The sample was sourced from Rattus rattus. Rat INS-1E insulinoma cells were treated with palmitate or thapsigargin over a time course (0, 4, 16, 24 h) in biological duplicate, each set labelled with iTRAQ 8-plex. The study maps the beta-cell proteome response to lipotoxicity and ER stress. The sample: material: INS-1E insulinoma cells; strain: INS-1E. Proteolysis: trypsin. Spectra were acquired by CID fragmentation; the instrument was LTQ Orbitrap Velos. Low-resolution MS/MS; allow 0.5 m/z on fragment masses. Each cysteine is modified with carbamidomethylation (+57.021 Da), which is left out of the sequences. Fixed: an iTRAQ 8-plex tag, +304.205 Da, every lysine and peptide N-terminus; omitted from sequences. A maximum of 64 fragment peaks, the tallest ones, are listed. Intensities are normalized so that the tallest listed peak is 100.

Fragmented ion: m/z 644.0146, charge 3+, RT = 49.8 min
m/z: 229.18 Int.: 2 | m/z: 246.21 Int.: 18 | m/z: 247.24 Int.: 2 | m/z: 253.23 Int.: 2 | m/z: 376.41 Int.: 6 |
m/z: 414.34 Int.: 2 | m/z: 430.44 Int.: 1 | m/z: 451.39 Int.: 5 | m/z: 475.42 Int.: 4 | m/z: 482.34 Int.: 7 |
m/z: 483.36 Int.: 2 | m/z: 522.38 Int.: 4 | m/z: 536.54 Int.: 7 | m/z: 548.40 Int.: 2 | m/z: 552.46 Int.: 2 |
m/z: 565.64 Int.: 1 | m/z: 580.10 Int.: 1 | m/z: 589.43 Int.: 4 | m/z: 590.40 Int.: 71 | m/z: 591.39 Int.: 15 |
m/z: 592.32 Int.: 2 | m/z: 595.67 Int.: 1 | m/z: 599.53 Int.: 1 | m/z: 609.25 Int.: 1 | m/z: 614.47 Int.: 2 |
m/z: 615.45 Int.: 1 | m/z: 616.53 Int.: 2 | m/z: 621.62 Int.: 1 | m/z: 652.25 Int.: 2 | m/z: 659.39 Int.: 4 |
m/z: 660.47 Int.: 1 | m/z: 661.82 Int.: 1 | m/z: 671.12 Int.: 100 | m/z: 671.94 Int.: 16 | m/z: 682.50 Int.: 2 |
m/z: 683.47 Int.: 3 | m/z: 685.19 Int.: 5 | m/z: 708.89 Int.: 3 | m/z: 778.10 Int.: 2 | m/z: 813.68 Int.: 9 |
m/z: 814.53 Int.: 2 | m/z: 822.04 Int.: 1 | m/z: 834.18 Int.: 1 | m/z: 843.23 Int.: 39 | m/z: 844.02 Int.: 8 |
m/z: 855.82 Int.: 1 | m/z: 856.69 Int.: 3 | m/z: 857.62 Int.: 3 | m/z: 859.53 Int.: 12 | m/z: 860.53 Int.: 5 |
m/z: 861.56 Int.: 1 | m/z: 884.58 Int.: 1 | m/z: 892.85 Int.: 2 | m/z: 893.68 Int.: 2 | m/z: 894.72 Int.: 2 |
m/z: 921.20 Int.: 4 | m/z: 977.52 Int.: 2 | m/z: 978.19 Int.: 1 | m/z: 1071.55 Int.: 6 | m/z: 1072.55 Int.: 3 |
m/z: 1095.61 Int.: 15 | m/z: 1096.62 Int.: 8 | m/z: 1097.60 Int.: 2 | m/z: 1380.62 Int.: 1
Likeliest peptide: AVDIRPDSLPGGSDAR
Conf.: confident, 99%
Modified residues: only the fixed ones; Chemical formula: C74[13C]7H136N25[15N]O28; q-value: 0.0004; From protein: Similar to human chromosome 1 open reading frame 122 (C5h1orf122, A0ABK0LUK5); Protein positions: 15-30
Fragment ions: y2 at 246.21; b1 at 376.41; b2 at 475.42; b3 at 590.40; b3+i at 591.39; y12^2 at 614.47; y7 at 659.39; y7+i at 660.47; y13^2 at 671.12; b10^2 at 685.19; y15^2 at 778.10; b14^2 at 843.23; y9 or b5 at 859.53; y11 at 1071.55; y11+i at 1072.55